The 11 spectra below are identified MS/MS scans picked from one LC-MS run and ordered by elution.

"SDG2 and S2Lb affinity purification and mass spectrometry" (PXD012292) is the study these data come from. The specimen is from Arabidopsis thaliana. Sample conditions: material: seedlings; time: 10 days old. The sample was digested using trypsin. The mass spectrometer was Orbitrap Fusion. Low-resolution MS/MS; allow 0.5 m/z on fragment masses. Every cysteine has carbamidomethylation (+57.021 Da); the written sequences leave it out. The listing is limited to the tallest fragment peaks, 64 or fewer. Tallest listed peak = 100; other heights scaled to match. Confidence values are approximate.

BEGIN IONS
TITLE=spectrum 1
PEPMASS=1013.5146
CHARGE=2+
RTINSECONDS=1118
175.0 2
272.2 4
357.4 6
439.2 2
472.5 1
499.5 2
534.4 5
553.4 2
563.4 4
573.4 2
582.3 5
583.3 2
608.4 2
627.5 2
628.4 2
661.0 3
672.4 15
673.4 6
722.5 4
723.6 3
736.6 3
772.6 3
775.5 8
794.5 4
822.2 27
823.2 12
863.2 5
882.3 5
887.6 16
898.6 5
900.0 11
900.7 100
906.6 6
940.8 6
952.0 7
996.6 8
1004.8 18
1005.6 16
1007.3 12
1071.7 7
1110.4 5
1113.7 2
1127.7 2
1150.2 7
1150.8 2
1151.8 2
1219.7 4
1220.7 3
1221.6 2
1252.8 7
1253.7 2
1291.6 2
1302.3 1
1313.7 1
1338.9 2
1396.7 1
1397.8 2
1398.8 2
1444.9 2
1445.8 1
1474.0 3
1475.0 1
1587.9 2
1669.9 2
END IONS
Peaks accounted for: y3 +PIK at 357.4 | y5 +PQ at 582.3 | y13 at 1587.9 | y13²⁺ at 794.5 | y14²⁺ +H at 863.2 | y15²⁺ +S at 906.6 | b4 at 439.2 | b5 +N at 553.4 | b10 at 1219.7 | b12 +PK at 1444.9 | parent-H2O²⁺ at 1004.8 | y5 iso1 at 583.3 | b10 iso1 at 1220.7 | b12 iso1 at 1445.8
Peptide: LTSHNCYSQQPKPQPIK
Probability correct: 90%
Mods: only the fixed ones
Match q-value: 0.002

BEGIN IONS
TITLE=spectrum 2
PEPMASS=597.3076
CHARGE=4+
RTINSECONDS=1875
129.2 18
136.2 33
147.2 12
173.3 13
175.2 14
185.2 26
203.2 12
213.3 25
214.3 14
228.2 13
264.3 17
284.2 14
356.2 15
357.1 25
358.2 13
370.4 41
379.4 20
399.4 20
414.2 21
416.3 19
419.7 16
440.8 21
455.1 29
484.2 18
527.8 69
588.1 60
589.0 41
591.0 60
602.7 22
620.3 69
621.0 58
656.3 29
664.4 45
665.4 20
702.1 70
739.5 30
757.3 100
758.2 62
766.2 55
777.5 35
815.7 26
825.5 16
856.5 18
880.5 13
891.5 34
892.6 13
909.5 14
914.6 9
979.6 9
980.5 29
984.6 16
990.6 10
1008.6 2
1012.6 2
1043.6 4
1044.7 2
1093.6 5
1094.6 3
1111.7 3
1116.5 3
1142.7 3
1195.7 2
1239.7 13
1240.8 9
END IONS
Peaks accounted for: y1 +K at 147.2 | y6 at 777.5 | y7 +H at 914.6 | y8 +E at 1043.6 | y9 +V at 1142.7 | y10 +P at 1239.7 | y10²⁺ at 620.3 | y10³⁺ at 414.2 | y11²⁺ +Y at 702.1 | y12²⁺ +Q at 766.2 | y13²⁺ +V at 815.7 | b3 +REL at 399.4 | b4²⁺ +Q at 264.3 | b5 +E at 656.3 | b6 +T at 757.3 | b6²⁺ at 379.4 | b7 +V at 856.5 | b8 +Q at 984.6 | b6-H2O at 739.5 | b15-H2O²⁺ at 909.5 | b18-H2O²⁺ at 1111.7 | a1 or y1-H2O at 129.2 | immonium Y at 136.2 | b6 iso1 at 758.2 | y8 iso1 at 1044.7 | y10 iso1 at 1240.8
Peptide: RELQETVQYPVEHPEKFEK
Probability correct: 99%
Mods: none
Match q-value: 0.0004

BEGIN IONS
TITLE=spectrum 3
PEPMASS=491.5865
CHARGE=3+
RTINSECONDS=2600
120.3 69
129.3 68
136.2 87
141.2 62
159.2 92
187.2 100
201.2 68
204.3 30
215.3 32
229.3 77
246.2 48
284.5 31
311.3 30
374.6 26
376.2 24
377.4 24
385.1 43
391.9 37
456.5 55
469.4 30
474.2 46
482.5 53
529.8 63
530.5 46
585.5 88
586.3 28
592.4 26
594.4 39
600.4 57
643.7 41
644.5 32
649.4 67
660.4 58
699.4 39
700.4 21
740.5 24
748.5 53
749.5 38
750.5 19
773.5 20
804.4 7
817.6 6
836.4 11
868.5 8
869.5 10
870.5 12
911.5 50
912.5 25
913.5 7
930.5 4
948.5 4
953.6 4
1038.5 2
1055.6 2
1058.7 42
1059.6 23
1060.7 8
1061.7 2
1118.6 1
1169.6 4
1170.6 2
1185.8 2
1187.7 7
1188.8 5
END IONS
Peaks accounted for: y5 at 649.4 | y6 +V at 748.5 | y6²⁺ at 374.6 | y7 +Y at 911.5 | y7²⁺ at 456.5 | y8 +F at 1058.7 | y8²⁺ at 529.8 | y9 +E at 1187.7 | y9²⁺ at 594.4 | b2 +GE at 187.2 | y9-H2O at 1169.6 | a2 at 159.2 | immonium F at 120.3 | immonium Y at 136.2 | y7 iso1 at 912.5 | y8 iso1 at 1059.6 | y9-H2O iso1 at 1170.6 | y9 iso1 at 1188.8
Peptide: GEVEFYVCTLKK
Probability correct: 98%
Mods: only the fixed ones
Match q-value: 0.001

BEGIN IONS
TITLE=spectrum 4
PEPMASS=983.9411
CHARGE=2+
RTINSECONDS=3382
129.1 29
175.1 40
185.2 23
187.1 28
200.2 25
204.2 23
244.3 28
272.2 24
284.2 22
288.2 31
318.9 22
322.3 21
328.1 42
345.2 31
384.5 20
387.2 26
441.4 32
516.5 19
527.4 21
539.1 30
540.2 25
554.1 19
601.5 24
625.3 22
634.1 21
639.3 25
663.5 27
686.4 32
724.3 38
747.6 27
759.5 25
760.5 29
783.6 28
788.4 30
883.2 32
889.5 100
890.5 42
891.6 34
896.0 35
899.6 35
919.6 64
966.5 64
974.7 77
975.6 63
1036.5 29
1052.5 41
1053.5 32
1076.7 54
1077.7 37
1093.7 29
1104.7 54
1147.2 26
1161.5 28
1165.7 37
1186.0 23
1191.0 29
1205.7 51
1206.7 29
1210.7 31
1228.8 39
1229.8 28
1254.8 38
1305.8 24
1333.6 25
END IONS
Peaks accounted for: y1 +R at 175.1 | y2 +L at 288.2 | y4 +DI at 516.5 | y6 +GW at 759.5 | y10 at 1104.7 | y11 +T at 1205.7 | y12 +Q at 1333.6 | b3 +SEQ at 345.2 | b6 +SSD at 634.1 | b3-NH3 at 328.1 | parent-H2O²⁺ at 974.7 | y11 iso1 at 1206.7
Peptide: SEQSSDQTGNSSGWDILR
Probability correct: 90%
Mods: none
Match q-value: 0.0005

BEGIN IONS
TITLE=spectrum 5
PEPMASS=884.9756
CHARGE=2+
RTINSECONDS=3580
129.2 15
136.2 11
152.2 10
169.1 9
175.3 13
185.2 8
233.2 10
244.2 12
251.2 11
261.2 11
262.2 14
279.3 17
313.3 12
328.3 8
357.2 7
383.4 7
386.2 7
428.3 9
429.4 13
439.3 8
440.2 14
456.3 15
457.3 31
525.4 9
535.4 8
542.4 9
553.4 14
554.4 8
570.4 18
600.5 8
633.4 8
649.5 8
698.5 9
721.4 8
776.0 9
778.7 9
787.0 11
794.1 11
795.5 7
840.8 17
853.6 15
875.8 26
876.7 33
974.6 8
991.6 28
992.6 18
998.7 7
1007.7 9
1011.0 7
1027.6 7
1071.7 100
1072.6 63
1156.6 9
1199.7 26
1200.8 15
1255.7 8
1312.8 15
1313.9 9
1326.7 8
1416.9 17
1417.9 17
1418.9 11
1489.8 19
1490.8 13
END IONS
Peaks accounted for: y1 +R at 175.3 | y2 +S at 262.2 | y5 +EIE at 633.4 | y8 +VLE at 974.6 | y9 +P at 1071.7 | y10 +K at 1199.7 | y10²⁺ at 600.5 | y11 +L at 1312.8 | y13²⁺ +NE at 778.7 | b4 at 328.3 | b5 +E at 457.3 | b6 +L at 570.4 | b7 +K at 698.5 | b8 +P at 795.5 | b10 +VL at 1007.7 | b5-H2O at 439.3 | b5-NH3 at 440.2 | b6-NH3 at 553.4 | b14-H2O at 1489.8 | a6 at 542.4 | y9 iso1 at 1072.6 | y10 iso1 at 1200.8 | y11 iso1 at 1313.9 | b14-H2O iso1 at 1490.8
Peptide: AAANELKPVLEEIESR
Probability correct: 99%
Mods: none
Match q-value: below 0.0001

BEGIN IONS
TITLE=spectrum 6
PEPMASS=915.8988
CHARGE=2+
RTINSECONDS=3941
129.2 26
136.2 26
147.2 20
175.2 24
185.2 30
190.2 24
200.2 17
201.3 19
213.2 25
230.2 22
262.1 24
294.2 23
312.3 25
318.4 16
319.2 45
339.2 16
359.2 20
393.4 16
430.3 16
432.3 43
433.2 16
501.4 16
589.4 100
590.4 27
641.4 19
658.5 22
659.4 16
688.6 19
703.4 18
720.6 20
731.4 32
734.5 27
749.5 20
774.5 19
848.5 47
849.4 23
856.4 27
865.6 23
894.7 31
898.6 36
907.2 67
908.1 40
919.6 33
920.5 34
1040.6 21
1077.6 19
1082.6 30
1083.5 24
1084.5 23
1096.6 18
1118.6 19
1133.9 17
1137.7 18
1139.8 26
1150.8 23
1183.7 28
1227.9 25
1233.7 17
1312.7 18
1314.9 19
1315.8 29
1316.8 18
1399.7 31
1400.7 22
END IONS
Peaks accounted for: y1 +R at 175.2 | y5 at 589.4 | y6 +V at 688.6 | y7 +C at 848.5 | y8 +A at 919.6 | y9 +Y at 1082.6 | y10 +T at 1183.7 | y11 +E at 1312.7 | y12 +S at 1399.7 | b1 +(+42.01)-M(+15.99) at 190.2 | b2 +E at 319.2 | b3 +L at 432.3 | b6 +SET at 749.5 | b4-H2O at 501.4 | b6-H2O at 731.4 | parent-H2O²⁺ at 907.2 | immonium Y at 136.2 | b3 iso1 at 433.2 | y5 iso1 at 590.4 | y7 iso1 at 849.4 | y9 iso1 at 1083.5 | y12 iso1 at 1400.7
Peptide: (+42.01)-M(+15.99)ELSETYACVPSTER
Probability correct: 99%
Mods: acetylation on the N-terminus and oxidation on M1
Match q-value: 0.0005

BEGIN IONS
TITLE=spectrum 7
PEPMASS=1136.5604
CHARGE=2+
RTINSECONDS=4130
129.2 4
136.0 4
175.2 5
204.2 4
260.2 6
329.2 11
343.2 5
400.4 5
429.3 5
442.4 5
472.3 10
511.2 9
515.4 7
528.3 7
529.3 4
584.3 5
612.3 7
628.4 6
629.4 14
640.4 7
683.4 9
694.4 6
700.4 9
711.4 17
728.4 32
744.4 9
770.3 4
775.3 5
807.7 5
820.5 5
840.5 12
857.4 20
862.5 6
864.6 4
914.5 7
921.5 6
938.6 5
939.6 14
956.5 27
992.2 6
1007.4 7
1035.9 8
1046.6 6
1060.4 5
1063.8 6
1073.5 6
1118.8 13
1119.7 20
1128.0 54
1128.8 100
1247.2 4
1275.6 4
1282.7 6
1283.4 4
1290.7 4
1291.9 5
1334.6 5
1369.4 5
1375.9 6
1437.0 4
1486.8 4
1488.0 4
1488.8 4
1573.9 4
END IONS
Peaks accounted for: y2 +LK at 260.2 | y4 +PD at 472.3 | y7 +QGS at 744.4 | y8 +L at 857.4 | y9 +G at 914.5 | y12 +FCI at 1334.6 | b6 at 700.4 | y1-H2O at 129.2 | y8-NH3 at 840.5 | b6-NH3 at 683.4 | b8-NH3 at 921.5 | parent-H2O²⁺ at 1128.0
Peptide: QWGSQLHTFCIGLQGSPDLK
Probability correct: 90%
Mods: only the fixed ones
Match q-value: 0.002

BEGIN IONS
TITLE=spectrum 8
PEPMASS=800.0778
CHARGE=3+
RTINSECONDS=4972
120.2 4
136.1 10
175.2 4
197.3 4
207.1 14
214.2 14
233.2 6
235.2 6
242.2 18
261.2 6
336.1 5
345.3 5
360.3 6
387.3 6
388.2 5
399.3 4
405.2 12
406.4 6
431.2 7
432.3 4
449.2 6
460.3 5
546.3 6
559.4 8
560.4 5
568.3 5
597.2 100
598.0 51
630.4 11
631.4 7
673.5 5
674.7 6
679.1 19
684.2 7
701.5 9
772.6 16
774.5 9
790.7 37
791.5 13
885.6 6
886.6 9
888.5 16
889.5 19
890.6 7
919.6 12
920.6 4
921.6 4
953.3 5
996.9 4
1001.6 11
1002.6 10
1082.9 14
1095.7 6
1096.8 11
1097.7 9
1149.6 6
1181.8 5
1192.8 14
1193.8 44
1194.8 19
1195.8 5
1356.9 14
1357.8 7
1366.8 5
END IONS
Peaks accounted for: y1 +R at 175.2 | y3 +GL at 345.3 | y6 +GID at 630.4 | y7 +A at 701.5 | y8 +A at 772.6 | y9 +M(+15.99) at 919.6 | y19²⁺ at 953.3 | y20²⁺ +S at 996.9 | y22²⁺ +DG at 1082.9 | b2 +SF at 235.2 | b14 at 1366.8 | a2 at 207.1 | immonium F at 120.2 | y9 iso1 at 920.6
Peptide: SFDGSANPHLGLAVIM(+15.99)AAGIDGLR
Probability correct: 99%
Mods: oxidation on M16
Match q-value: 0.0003

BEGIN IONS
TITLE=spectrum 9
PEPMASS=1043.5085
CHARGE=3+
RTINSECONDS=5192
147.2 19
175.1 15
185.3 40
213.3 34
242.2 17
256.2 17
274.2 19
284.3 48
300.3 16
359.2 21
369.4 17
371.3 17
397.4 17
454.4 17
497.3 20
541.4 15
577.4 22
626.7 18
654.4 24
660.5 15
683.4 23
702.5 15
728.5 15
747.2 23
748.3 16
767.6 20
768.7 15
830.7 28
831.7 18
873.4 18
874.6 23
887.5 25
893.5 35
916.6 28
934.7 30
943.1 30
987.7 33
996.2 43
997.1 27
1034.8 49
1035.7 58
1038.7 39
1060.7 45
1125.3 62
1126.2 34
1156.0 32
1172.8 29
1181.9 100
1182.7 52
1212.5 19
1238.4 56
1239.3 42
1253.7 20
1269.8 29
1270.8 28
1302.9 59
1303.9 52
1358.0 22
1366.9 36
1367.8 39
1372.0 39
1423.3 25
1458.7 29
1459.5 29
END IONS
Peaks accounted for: y1 +R at 175.1 | y4 +GQH at 497.3 | y6 +SV at 683.4 | y17²⁺ at 830.7 | y18²⁺ +I at 887.5 | y20²⁺ +CG at 996.2 | y21²⁺ +E at 1060.7 | y22²⁺ +E at 1125.3 | y23²⁺ +L at 1181.9 | y24²⁺ +I at 1238.4 | y25²⁺ +E at 1302.9 | y26²⁺ +Q at 1366.9 | y27²⁺ +L at 1423.3 | y28²⁺ +A at 1458.7 | b2 +LV at 213.3 | b3 +A at 284.3 | b4 +L at 397.4 | b6 +QE at 654.4 | b7 +I at 767.6 | y23-H2O²⁺ at 1172.8 | b18-H2O²⁺ at 934.7 | a2 at 185.3 | a3 at 256.2
Peptide: LVALQEILEECGIGSDASSSDGTLSVGQHR
Probability correct: 90%
Mods: only the fixed ones
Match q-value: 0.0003

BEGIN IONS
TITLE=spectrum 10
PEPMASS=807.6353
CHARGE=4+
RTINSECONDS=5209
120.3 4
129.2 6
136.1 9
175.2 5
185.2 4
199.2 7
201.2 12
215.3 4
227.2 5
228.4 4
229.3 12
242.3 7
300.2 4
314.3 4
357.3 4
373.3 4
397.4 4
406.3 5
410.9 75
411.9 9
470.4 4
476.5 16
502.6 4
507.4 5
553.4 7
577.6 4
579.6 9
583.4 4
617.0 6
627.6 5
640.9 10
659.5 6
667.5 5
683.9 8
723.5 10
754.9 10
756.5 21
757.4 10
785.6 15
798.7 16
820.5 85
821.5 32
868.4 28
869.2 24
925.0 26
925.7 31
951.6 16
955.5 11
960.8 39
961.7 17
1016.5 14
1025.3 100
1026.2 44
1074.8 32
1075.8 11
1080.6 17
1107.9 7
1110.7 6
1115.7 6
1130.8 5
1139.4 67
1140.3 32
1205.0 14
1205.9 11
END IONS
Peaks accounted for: y1 +R at 175.2 | y3 +AC at 406.3 | y4 +M(+15.99) at 553.4 | y6 +GL at 723.5 | y7 +P at 820.5 | y7²⁺ at 410.9 | y8²⁺ +M at 476.5 | y9 +E at 1080.6 | b5 at 577.6 | b15³⁺ at 579.6 | b16²⁺ +L at 925.0 | b17²⁺ +A at 960.8 | b17³⁺ at 640.9 | b18²⁺ +E at 1025.3 | b18³⁺ at 683.9 | b19²⁺ +V at 1074.8 | b20²⁺ +E at 1139.4 | b21²⁺ +M at 1205.0 | y15²⁺ or b15²⁺ at 868.4 | y8 or b17-H2O²⁺ at 951.6 | immonium F at 120.3 | y7 iso1 at 821.5
Peptide: VKDM(+15.99)SQADFGRLELELAEVEMPGLM(+15.99)ACR
Probability correct: 90%
Mods: oxidation on M4 and oxidation on M25
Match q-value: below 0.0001

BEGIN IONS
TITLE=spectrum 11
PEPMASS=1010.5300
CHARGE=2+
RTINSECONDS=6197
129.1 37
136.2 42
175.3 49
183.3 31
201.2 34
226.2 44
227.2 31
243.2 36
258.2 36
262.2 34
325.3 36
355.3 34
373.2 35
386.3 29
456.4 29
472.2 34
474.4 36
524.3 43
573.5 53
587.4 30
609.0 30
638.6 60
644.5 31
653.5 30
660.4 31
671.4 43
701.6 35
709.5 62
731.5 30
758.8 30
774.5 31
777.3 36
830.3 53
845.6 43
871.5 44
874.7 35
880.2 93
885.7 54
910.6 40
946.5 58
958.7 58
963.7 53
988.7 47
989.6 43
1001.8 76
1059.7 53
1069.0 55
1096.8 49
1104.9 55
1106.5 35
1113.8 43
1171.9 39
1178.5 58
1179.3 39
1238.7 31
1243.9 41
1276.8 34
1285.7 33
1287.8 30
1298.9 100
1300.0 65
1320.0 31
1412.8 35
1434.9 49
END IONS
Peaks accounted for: y1 +R at 175.3 | y9 at 988.7 | y10 +A at 1059.7 | y12 +DI at 1287.8 | y12²⁺ at 644.5 | y13 +F at 1434.9 | y16²⁺ +PQV at 880.2 | b2 +TC at 262.2 | y4-NH3 at 456.4 | y14-H2O²⁺ at 758.8 | parent-H2O²⁺ at 1001.8
Peptide: TCPQVFDIATTTIVNALR
Probability correct: 90%
Mods: only the fixed ones
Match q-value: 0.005